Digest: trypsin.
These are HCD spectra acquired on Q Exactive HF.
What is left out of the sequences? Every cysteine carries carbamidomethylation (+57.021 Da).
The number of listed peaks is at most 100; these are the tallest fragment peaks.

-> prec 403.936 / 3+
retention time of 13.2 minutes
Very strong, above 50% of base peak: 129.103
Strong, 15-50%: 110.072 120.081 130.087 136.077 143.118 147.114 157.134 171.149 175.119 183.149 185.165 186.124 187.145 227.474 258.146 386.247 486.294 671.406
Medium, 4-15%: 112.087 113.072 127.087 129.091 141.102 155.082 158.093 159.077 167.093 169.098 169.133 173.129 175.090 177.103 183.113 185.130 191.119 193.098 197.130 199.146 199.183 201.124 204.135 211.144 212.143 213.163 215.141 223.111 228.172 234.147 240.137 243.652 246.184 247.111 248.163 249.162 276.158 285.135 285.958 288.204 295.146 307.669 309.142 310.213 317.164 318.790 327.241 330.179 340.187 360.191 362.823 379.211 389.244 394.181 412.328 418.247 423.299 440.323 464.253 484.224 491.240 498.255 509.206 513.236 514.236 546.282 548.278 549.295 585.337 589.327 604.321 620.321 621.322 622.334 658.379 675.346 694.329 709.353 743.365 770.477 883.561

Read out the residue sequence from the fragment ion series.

Charge 3+ and m/z 403.936 put the neutral mass of the precursor at 1208.786 Da.

y series, read from the C-terminus, starting from water plus a proton (19.018):
y1 147.114: +128.096 = K
y2 276.158: +129.044 = E
y3 389.244: +113.086 = L/I
y4 486.294: +97.050 = P
y6 671.406: +185.112 = a gap, perhaps G + K
y7 770.477: +99.071 = V
y8 883.561: +113.084 = L/I
From the final y ion to the whole peptide (MH+): 326.23 = a gap, not read here

b-ion ladder, read starting at the N-terminus, from a single proton (1.007):
b2 228.172: +227.165 = a gap, perhaps K + V
b3 327.241: +99.069 = V
b4 440.323: +113.082 = L/I

Putting the steps together: (227.165 Da)VLV(185.112 Da)PLEK. This is not a full sequence. Each L may be isoleucine.

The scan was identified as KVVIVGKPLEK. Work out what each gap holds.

227.165 = KV (calculated 227.163)
185.112 = GK (calculated 185.116)
The whole peptide comes to 1208.786 Da, against 1208.786 measured.

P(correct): 99%
Annotated peaks: 129.103 = y1-H2O, 130.087 = y1-NH3, 147.114 = y1, 211.144 = b2-NH3, 228.172 = b2, 243.652 = y4(2+), 258.146 = y2-H2O, 276.158 = y2, 310.213 = b3-NH3, 327.241 = b3, 340.187 = internal-PLE, 389.244 = y3, 412.328 = a4, 423.299 = b4-NH3, 440.323 = b4, 486.294 = y4, 671.406 = y6, 770.477 = y7, 883.561 = y8